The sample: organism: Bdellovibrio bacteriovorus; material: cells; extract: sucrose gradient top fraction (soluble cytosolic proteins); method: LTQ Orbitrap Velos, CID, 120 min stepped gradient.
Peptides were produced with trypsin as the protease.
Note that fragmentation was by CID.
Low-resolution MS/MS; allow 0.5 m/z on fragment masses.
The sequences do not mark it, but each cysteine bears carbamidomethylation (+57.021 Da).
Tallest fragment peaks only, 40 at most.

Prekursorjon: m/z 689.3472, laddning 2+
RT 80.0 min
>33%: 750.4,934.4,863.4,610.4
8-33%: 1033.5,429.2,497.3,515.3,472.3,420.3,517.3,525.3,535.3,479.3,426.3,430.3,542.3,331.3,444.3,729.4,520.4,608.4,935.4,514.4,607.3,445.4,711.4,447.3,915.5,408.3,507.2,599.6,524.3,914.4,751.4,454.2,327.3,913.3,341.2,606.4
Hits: {"GSTVVAITNDMNR": "90%"}
PTMs: none
Monoisotopic mass: 1376.6718 Da
Mass error: +5.8 ppm
Cleavages seen: 7 of 12
Protein match: ABC transporter ATP-binding protein (B9G79_00625, A0A1Z3N417)
Location: 190-202
Taxon: Bdellovibrio bacteriovorus
Observed mass: 1376.680 Da
Ions assigned: y3 420.3; b5-H2O 426.3; b5 444.3; b6-H2O 497.3; b6 515.3; y9^2+ or y4-H2O 517.3; y4 535.3; b7-H2O 610.4; b8-H2O 711.4; b8 729.4; y6 750.4; y6 isotope 751.4; y7 863.4; y8 934.4; y8 isotope 935.4; y9 1033.5